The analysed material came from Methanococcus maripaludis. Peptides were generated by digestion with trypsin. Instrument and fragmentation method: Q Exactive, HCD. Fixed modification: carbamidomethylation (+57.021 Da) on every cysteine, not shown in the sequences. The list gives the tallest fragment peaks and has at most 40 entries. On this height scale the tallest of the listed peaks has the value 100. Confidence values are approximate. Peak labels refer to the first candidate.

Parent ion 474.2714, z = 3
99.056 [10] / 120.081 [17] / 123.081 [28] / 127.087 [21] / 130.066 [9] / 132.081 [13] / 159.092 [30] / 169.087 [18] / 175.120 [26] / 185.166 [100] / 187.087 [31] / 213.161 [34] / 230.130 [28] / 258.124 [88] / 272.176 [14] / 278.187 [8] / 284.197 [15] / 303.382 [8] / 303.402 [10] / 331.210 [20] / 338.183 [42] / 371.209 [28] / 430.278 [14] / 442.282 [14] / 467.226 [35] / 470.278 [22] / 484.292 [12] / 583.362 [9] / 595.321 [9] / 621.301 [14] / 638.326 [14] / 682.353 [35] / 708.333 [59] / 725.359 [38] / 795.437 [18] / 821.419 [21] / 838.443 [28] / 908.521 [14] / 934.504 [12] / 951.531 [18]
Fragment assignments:
- 159.092: imm W
- 175.120: y1
- 185.166: a2
- 213.161: b2
- 230.130: internal AW-CO
- 258.124: internal AW
- 284.197: b3
- 338.183: y2
- 371.209: internal IAW
- 442.282: a4
- 467.226: y3
- 470.278: b4
- 484.292: internal IAWL
- 583.362: b5
- 621.301: y4-NH3
- 638.326: y4
- 708.333: y5-NH3
- 725.359: y5
- 821.419: y6-NH3
- 838.443: y6
- 934.504: y7-NH3
- 951.531: y7
Candidate peptides: {"VIAWLLSK[+43.0058]EYR": "good, 90%"}
Modified residues: carbamylation on K8
Formula: C67H105N17O17
Calculated mass: 1419.7874 Da
Error: +3.5 ppm
Observed mass: 1419.792 Da